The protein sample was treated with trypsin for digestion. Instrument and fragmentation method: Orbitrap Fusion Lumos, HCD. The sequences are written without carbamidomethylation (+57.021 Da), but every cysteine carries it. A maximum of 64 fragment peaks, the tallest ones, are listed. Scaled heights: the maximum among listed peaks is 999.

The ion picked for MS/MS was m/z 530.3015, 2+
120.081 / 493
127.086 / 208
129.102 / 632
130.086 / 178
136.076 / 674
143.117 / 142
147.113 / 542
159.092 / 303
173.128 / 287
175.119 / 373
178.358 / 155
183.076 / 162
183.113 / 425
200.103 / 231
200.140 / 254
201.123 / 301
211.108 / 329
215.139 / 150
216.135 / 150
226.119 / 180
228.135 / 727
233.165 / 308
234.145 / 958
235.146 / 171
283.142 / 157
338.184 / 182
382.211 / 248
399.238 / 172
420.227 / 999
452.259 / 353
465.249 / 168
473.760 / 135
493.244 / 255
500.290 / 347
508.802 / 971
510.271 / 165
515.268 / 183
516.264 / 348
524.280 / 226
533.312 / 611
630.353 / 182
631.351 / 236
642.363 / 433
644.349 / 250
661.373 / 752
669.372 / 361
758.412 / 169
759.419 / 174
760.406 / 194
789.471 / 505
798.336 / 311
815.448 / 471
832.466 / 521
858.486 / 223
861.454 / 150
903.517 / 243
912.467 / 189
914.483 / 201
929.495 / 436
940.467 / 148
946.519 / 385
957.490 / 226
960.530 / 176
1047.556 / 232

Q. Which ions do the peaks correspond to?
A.
y1 +K	147.113
y2 +S	234.145
y3 +W	420.227
y4 +I	533.312
y5 +Q	661.373
y6 +K(+43.01)	832.466
y7 +N	946.519
y7²⁺	473.760
b2 +LN	228.135
b3 +K(+43.01)	399.238
y1-H2O	129.102
y1-NH3	130.086
y2-H2O	216.135
y5-NH3	644.349
y6-NH3	815.448
y7-NH3	929.495
y7-NH3²⁺	465.249
b2-NH3	211.108
b3-NH3	382.211
b4-NH3	510.271
a2	200.140
int QIWS	515.268
immonium W	159.092

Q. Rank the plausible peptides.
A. LNK(+43.01)QIWSK
Est. probability: 90%

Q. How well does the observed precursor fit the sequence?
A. Calculated m/z 530.3009 implies an error of +1.1 ppm.

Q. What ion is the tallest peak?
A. m/z: 420.227 | Ion: y3 | Description: the last 3 residues (WSK), charge 1+

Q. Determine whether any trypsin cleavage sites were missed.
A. The peptide contains none.

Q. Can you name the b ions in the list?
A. b2 and b3.